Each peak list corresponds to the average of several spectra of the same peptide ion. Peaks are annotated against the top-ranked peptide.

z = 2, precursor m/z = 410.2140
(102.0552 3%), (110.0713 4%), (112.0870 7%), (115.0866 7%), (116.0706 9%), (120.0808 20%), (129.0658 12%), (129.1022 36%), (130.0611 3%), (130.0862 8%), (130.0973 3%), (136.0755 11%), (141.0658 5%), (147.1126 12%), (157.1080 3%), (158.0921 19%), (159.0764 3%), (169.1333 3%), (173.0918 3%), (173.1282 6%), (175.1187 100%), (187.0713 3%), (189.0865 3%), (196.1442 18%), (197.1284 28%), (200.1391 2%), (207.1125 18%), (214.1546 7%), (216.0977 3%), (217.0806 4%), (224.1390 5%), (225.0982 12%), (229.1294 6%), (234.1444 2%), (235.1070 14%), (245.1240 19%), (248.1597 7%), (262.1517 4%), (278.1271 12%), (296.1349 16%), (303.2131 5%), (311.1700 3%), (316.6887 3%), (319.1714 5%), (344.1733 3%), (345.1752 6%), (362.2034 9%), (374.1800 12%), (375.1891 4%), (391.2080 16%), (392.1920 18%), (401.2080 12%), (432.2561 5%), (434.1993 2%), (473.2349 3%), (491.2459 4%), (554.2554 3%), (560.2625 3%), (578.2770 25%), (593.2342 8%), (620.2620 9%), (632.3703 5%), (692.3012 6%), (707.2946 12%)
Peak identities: 147.11 [y1], 248.16 [y2], 362.20 [y3], 491.25 [y4], 578.28 [y5], 129.10 [y1-H2O], 130.09 [y1-NH3], 345.18 [y3-NH3], 473.23 [y4-H2O], 560.26 [y5-H2O], 224.14 [b2-H2O], 311.17 [b3-H2O], 554.26 [b5-H2O], 214.15 [a2], 401.21 [precursor-H2O^2], 102.06 [E immonium]
Putative peptide: QISENTK
Chance of being right: 0.99
Elemental formula: C33H58N10O14
Explained intensity: 22%
Backbone bonds with an ion: 5 of 6
Taxon: Escherichia coli

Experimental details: The sample material stems from Escherichia coli. The fragmentation method was HCD.